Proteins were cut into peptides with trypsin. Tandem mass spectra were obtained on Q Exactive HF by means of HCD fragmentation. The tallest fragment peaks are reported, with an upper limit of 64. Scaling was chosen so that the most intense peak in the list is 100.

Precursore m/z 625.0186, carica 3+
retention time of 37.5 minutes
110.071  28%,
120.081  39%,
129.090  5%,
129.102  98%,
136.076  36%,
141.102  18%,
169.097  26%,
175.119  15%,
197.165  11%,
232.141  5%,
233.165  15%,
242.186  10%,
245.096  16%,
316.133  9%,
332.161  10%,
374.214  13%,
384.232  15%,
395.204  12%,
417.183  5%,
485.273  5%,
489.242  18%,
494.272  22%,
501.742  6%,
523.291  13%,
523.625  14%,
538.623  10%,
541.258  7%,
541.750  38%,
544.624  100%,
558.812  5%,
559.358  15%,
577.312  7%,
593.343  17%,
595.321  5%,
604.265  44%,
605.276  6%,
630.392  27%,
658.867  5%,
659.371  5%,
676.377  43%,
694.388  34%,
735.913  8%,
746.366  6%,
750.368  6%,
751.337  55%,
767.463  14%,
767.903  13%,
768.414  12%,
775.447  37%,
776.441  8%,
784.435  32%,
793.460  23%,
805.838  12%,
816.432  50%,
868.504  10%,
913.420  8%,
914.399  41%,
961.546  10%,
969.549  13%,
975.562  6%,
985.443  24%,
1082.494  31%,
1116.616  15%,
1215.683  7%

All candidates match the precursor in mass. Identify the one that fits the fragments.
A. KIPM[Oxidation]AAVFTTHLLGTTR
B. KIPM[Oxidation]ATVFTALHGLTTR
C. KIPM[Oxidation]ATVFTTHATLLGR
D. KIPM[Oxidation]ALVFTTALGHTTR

Option C. Looking at matched b and y ions, we get 6 for A, 12 for B, 17 for C and 6 for D.

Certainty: firm, 99%
Fragment ions:
* 175.119 = y1 +R
* 232.141 = y2 +G
* 559.358 = y5 +TLL
* 630.392 = y6 +A
* 767.463 = y7 +H
* 384.232 = y7++
* 868.504 = y8 +T
* 969.549 = y9 +T
* 485.273 = y9++
* 1116.616 = y10 +F
* 558.812 = y10++
* 1215.683 = y11 +V
* 658.867 = y12++ +T
* 694.388 = y13++ +A
* 767.903 = y14++ +M[Oxidation]
* 816.432 = y15++ +P
* 544.624 = y15+++
* 242.186 = b2 +KI
* 784.435 = y15-CH4SO++
* 494.272 = b9-H2O++
* 316.133 = int(PM[Oxidation]A)
* 417.183 = int(PM[Oxidation]AT)
* 110.071 = immonium H
* 120.081 = immonium F
* 659.371 = y12++ isotope
Likely co-fragmented peptide: VSHAVVTVPAYFNDAQR/3 at m/z 625.32, with y3 374.214, b4 395.204, y4 489.242, b6 593.343, b8 793.460, y7 913.420, b10 961.546